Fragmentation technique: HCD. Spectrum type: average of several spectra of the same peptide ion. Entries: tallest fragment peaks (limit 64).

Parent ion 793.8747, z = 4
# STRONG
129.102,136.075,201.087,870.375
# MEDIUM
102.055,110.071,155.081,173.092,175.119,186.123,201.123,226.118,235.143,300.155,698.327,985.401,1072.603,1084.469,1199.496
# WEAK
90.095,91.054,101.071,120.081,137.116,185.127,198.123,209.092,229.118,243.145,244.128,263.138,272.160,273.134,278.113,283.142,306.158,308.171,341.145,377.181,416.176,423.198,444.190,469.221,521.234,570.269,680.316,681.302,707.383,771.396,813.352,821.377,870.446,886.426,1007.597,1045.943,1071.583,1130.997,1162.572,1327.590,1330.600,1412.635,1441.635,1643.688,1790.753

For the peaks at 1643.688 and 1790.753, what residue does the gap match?
The two peaks differ by 147.065; this matches phenylalanine (F), residue mass 147.068.

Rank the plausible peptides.
1. LDLYGK(+8)VDGLHYFSDNKDVDGDQTYMR (99%)

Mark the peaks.
870.375 (y7), 136.075 (Y immonium), 698.327 (y5), 110.071 (H immonium), 985.401 (y8), 1084.469 (y9), 1199.496 (y10), 175.119 (y1), 201.123 (a2), 244.128 (int. KD), 101.071 (Q immonium), 243.145 (int. NK), 308.171 (int. GLH), 1441.635 (y12), 229.118 (b2), 570.269 (y4), 120.081 (F immonium), 423.198 (int. DGLH), 469.221 (y3), 1643.688 (y14), 1130.997 (y19++), 1045.943 (y17++), 681.302 (y5-NH3), 306.158 (y2), 1327.590 (y11), 1790.753 (y15), 813.352 (y6), 680.316 (y5-H2O)

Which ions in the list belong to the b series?
b2.

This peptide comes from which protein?
Outer membrane porin C (ompC, P06996), residues 32 to 58.

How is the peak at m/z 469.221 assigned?
At m/z 469.221: y3, corresponding to the last 3 residues (YMR), charge 1+.